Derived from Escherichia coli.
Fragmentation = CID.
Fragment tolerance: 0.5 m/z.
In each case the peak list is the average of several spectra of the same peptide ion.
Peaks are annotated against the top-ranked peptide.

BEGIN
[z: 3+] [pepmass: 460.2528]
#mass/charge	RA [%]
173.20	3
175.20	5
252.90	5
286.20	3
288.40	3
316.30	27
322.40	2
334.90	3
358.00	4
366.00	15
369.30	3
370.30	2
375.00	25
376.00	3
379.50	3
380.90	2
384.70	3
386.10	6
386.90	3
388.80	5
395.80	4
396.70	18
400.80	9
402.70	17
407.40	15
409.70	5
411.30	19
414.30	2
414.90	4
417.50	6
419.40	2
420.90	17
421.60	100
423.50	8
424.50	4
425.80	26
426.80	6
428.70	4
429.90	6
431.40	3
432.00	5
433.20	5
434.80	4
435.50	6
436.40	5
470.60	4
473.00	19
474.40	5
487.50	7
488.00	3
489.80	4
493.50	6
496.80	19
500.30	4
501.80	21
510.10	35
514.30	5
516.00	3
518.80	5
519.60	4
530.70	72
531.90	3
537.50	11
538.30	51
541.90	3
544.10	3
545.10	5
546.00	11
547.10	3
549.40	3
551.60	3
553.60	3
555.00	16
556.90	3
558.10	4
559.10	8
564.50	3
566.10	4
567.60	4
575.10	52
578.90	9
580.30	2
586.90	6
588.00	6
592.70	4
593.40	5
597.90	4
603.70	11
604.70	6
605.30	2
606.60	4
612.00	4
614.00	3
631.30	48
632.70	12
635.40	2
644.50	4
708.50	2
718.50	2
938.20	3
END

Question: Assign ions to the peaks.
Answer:
b2	173.20
y1	175.20
b3	286.20
y6++	316.30
b7-H2O++	366.00
b7++	375.00
y8++	421.60
b10++	510.10
b5	538.30
b11++	546.00
y11++	603.70
y6	631.30
b6	635.40

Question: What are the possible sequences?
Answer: TALHDPLTGLANR, 99%

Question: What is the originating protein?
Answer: Diguanylate cyclase DgcN (dgcN, P46139), residues 248 to 260.